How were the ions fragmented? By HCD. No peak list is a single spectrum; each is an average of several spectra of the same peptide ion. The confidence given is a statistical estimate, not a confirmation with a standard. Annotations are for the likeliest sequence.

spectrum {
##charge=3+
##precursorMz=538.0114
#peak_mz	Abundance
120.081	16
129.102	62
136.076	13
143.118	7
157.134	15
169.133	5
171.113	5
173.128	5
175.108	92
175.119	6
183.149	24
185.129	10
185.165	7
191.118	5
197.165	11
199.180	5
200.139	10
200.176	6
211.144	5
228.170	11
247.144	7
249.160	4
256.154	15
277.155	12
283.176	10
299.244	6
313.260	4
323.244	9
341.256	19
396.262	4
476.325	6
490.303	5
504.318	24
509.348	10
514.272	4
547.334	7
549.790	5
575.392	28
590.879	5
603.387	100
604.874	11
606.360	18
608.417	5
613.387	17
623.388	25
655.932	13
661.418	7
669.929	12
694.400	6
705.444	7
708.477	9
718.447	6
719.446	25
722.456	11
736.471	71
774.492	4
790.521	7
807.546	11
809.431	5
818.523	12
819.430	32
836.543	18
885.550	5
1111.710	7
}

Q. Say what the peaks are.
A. 136.076 (immonium Y) | 175.108 (y2+) | 200.176 (a2+) | 211.144 (b2-NH3+) | 228.170 (b2+) | 283.176 (int PGK) | 313.260 (a3+) | 323.244 (b3-H2O+) | 341.256 (b3+) | 396.262 (int PGKL) | 476.325 (a4+) | 504.318 (b4+) | 509.348 (int PGKLL) | 575.392 (a5+) | 603.387 (b5+) | 604.874 (b11-NH3++) | 613.387 (b11++) | 623.388 (int PGKLLN) | 661.418 (b12-NH3++) | 669.929 (b12++) | 885.550 (b8+)

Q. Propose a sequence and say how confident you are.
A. {"KVIYVPGKLLNLVVG": "99%"}

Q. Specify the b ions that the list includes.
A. b2, b3, b4, b5, b8, b11 and b12.